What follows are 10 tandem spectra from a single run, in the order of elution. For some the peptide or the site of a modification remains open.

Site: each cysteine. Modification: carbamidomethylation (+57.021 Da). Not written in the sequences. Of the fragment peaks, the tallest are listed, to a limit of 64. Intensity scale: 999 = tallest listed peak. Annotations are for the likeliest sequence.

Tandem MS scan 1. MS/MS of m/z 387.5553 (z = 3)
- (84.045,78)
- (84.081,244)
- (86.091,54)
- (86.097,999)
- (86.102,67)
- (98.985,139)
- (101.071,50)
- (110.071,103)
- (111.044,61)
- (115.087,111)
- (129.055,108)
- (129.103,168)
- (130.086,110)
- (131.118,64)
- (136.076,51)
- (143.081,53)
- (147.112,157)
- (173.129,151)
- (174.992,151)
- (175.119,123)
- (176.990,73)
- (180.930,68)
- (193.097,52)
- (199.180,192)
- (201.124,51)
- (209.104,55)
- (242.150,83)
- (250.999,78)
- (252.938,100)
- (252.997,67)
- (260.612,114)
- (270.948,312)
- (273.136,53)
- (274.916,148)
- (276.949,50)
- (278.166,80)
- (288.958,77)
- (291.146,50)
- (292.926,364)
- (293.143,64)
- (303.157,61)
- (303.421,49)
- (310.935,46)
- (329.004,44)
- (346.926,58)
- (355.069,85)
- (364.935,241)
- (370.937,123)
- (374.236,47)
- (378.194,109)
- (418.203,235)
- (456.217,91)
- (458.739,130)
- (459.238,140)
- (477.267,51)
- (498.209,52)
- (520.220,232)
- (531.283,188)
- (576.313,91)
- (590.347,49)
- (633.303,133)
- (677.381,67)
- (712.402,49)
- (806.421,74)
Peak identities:
y1	147.112
y4	477.267
y5	590.347
y6	677.381
y7	806.421
y1-H2O	129.103
y1-NH3	130.086
y8-H2O^2+	458.739
y8-NH3^2+	459.238
a2	199.180
imm. E-H2O	84.045
imm. K-NH3	84.081
imm. L/I	86.097
imm. Q	101.071
Top candidate: LLQESIDKSK
ID confidence: confident, 99%
Mods: none | Chemical formula: C50H89N13O18 | Cleavages seen: 5 of 9

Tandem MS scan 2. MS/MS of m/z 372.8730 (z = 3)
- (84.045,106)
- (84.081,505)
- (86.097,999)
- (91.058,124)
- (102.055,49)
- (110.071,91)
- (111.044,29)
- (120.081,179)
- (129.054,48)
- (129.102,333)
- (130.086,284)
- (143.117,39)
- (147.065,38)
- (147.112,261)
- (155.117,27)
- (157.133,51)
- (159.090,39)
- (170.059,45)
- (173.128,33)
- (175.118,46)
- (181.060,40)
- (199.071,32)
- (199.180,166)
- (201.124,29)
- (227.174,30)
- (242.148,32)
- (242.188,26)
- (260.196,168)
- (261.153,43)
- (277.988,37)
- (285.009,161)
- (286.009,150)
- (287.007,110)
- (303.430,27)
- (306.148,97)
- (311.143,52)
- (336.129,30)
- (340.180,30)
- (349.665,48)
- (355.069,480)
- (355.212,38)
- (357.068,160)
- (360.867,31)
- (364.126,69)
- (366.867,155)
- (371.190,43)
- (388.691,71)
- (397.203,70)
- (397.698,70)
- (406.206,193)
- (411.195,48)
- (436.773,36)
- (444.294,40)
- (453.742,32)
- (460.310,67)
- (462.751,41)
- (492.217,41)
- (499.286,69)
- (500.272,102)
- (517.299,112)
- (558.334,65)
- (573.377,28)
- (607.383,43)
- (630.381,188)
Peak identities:
y1	147.112
y2	260.196
y4	460.310
y5	607.383
y7^2+	436.773
y1-H2O	129.102
y1-NH3	130.086
y2-H2O	242.188
b3-H2O	364.126
b4-H2O	492.217
a1	102.055
parent-H2O^3+	366.867
imm. E-H2O	84.045
imm. K-NH3	84.081
imm. L/I	86.097
imm. H	110.071
imm. F	120.081
Top candidate: EDHKFSLLK
ID confidence: confident, 99%
Mods: none | Chemical formula: C51H81N13O15 | Cleavages seen: 5 of 8

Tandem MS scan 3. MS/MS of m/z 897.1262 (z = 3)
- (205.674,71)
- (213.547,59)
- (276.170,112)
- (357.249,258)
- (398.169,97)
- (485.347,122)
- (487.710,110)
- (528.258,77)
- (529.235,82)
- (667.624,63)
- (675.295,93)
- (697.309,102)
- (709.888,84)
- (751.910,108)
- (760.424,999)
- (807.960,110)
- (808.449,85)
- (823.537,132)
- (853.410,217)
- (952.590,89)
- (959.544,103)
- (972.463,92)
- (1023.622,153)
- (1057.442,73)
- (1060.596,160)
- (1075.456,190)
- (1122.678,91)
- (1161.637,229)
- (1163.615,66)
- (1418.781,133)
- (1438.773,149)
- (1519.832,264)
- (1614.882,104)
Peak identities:
y9	959.544
y10	1060.596
y11	1161.637
y14	1418.781
y14^2+	709.888
y16	1614.882
y16^2+	807.960
b5	528.258
b6	675.295
b9^2+	487.710
b10	1075.456
b10-H2O	1057.442
b10-H2O^2+	529.235
Top candidate: HGYAVM(+15.99)QNGTPVGTVTTGTQSPTLKK
ID confidence: probable, 90%
Mods: oxidation on M6 | Chemical formula: C115H189N33O39S | Cleavages seen: 8 of 25
Probably mixed in: FKPNGEVAEGPAIKPLK, 2+, precursor 898.01. Ions: b2 276.170, y3 357.249, y8 823.537, y10 1023.622, y11 1122.678, b14 1438.773

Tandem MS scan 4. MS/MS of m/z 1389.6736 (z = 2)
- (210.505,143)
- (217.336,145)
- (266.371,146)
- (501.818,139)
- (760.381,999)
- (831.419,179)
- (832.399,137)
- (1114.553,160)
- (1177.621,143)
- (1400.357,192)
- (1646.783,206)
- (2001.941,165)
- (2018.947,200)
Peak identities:
y7	760.381
y8	831.419
b16	1646.783
b20	2018.947
y11-H2O	1114.553
b20-NH3	2001.941
Top candidate: VVKEDIDSFVNGGASQETAAPQETASK
ID confidence: possible, 60%

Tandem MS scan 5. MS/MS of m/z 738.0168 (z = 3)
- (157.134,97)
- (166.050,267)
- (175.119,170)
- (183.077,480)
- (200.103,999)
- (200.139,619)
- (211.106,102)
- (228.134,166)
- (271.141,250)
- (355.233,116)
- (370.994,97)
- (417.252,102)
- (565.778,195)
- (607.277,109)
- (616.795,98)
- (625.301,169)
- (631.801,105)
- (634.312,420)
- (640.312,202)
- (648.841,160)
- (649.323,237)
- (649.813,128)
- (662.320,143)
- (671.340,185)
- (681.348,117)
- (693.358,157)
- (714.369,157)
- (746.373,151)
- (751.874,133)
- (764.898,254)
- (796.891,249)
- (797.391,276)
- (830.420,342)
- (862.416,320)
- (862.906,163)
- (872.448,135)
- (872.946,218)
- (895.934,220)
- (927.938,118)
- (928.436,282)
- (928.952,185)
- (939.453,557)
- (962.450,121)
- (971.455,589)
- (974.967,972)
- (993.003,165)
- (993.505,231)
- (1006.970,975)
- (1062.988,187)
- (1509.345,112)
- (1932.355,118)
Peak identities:
y1	175.119
y13^2+	746.373
y14^2+	796.891
y15^2+	862.416
y16^2+	927.938
y17^2+	971.455
y18^2+	1006.970
b2	200.103
b3	271.141
y14-CH4SO^2+	764.898
y15-CH4SO^2+	830.420
y16-CH4SO^2+	895.934
y17-CH4SO^2+	939.453
y17-H2O^2+	962.450
y18-CH4SO^2+	974.967
b2-NH3	183.077
y14^2+ iso1	797.391
Top candidate: AQASMMTM(+15.99)ASLEMTNPAVRR
ID confidence: possible, 50%
Other contenders: AQASMMTMASLEM(+15.99)TNPAVRR, unlikely, 35%
Too few site-determining ions to place the modification firmly.

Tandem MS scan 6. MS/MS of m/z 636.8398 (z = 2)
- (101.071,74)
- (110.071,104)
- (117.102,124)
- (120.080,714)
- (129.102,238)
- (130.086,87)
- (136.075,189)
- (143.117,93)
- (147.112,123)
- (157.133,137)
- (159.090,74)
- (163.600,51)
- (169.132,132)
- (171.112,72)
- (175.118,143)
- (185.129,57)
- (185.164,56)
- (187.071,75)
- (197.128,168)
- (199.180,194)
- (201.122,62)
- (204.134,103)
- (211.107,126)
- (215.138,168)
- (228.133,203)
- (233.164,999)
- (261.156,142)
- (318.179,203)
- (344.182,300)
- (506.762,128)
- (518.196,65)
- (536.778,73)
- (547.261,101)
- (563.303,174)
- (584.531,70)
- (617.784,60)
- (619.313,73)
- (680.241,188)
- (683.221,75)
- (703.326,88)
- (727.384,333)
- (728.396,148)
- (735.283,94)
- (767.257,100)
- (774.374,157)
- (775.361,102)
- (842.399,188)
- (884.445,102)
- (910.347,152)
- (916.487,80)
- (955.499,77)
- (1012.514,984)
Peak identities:
y1	147.112
y2	204.134
y6	727.384
y8	955.499
y9	1012.514
y9^2+	506.762
y10^2+	563.303
b2	261.156
b3	318.179
y1-H2O	129.102
y1-NH3	130.086
a2	233.164
internal IG-CO	143.117
internal IG	171.112
imm. F	120.080
imm. Y	136.075
Top candidate: FIGIDFRGYGK
ID confidence: confident, 99%
Mods: none | Chemical formula: C61H89N15O15 | Cleavages seen: 6 of 10

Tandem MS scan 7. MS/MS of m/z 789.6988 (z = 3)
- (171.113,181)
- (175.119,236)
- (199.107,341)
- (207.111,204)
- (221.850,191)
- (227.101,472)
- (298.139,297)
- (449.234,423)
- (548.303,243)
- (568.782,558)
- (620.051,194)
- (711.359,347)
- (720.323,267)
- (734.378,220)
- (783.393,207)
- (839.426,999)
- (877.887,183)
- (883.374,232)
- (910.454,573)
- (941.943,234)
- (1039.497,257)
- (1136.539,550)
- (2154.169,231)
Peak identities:
y5	449.234
y6	548.303
y7	711.359
y9	839.426
y10	910.454
y11	1039.497
y12	1136.539
y12^2+	568.782
b7	720.323
internal PE-CO	199.107
internal PE	227.101
internal PEA	298.139
Top candidate: SPMVGTFYSSSSPEAGAYVSAGSK
ID confidence: probable, 90%
Mods: none | Chemical formula: C103H155N25O37S | Cleavages seen: 8 of 23

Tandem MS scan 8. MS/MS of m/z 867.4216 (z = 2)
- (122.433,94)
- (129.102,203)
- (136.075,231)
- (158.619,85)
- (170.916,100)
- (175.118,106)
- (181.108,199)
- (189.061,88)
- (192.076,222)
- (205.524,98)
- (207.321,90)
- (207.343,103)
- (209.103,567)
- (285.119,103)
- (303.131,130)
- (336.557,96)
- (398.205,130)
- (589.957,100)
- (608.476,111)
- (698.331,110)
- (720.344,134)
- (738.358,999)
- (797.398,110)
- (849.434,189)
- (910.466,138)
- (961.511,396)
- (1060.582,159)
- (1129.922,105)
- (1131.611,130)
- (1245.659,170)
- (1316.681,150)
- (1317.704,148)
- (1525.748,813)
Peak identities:
y1	175.118
y6	698.331
y7	797.398
y13	1525.748
b2	209.103
a2	181.108
Top candidate: AHPDQFQLVSMTFGR
ID confidence: probable, 90%
Mods: none | Chemical formula: C77H116N22O22S | Cleavages seen: 4 of 14
Probably mixed in: SNTLANAVGVLKEEMR, 2+, precursor 866.46. Ions: b3 303.131, y8 961.511, y9 1060.582, y10 1131.611, y11 1245.659

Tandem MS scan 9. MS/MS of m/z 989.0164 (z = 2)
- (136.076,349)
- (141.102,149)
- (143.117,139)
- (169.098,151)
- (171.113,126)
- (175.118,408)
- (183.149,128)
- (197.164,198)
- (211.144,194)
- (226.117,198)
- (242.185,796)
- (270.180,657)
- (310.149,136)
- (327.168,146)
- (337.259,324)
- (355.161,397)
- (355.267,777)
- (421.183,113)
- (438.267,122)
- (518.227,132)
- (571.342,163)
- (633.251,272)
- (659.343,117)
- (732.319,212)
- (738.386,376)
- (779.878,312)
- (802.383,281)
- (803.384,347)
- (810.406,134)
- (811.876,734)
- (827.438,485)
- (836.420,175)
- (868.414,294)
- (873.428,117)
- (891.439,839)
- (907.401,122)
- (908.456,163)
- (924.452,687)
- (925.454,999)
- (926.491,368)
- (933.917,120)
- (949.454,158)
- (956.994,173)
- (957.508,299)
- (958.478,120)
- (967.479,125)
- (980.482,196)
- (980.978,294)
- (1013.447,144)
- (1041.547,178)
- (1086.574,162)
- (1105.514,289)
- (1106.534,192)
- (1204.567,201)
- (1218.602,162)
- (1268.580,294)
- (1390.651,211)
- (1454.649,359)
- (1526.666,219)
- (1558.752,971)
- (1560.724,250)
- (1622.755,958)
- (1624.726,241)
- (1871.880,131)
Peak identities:
y1	175.118
y3	421.183
y7	891.439
y9	1105.514
y10	1268.580
y12	1454.649
y14	1622.755
y14^2+	811.876
y15^2+	868.414
b2	242.185
b3	355.267
b10	1086.574
y7-CH4SO	827.438
y7-H2O	873.428
y12-CH4SO	1390.651
y14-CH4SO	1558.752
y14-CH4SO^2+	779.878
y15-CH4SO^2+	836.420
b3-H2O	337.259
parent-NH3^2+	980.482
internal PAG	226.117
internal PAGE	355.161
internal PAGEYD	633.251
imm. Y	136.076
parent-NH3^2+ iso1	980.978
Top candidate: LKLPAGEYDVPLM(+15.99)IMDR
ID confidence: probable, 85%
Other contenders: LKLPAGEYDVPLMIM(+15.99)DR, unlikely, 5%
Too few site-determining ions to place the modification firmly.
Mods: oxidation on M13 | Chemical formula: C88H145N21O26S2 | Cleavages seen: 8 of 16

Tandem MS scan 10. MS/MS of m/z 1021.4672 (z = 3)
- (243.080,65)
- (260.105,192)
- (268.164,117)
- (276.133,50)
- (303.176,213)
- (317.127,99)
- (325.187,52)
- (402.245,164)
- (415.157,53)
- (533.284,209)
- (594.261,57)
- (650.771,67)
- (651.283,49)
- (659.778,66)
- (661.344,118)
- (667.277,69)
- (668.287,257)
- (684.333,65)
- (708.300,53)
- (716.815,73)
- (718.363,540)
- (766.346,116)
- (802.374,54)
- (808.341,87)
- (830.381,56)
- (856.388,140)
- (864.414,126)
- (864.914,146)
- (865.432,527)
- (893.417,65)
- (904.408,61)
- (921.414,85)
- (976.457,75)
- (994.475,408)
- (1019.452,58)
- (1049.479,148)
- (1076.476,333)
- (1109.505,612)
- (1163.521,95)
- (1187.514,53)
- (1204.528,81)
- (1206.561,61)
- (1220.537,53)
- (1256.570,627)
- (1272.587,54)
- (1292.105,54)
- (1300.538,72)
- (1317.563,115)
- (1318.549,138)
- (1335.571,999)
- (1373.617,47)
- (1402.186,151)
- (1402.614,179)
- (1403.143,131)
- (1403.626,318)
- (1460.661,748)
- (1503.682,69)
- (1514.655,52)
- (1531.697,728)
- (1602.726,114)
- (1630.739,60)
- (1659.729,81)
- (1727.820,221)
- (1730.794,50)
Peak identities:
y2	303.176
y3	402.245
y4	533.284
y5	661.344
y6	718.363
y7	865.432
y8	994.475
y9	1109.505
y10	1256.570
y11	1403.626
y12	1460.661
y15	1727.820
y15^2+	864.414
y23^2+	1292.105
b2	260.105
b3	317.127
b7	808.341
b8	921.414
b9	1049.479
b10	1163.521
b11	1220.537
b12	1335.571
b12^2+	668.287
b13^2+	716.815
b14	1531.697
b14^2+	766.346
b15	1602.726
b16^2+	830.381
y8-H2O	976.457
b2-NH3	243.080
b12-H2O	1317.563
b12-NH3	1318.549
b12-NH3^2+	659.778
b13-NH3^2+	708.300
b14-NH3	1514.655
internal PVA	268.164
internal AGF	276.133
internal PVAG	325.187
internal QNGD	415.157
y15^2+ iso1	864.914
Top candidate: MQGYGDRIQNGDPVAGFFDEFGQMVQR
ID confidence: confident, 99%
Mods: none | Chemical formula: C133H196N38O42S2 | Cleavages seen: 22 of 26

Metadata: The sample derives from Bacillus atrophaeus ATCC 9372. Sample details: strain: ATCC 9372; material: spores; extract: SDS-PAGE single band, trypsin digest. enzyme=trypsin. Measurements were performed with Q Exactive HF as the instrument.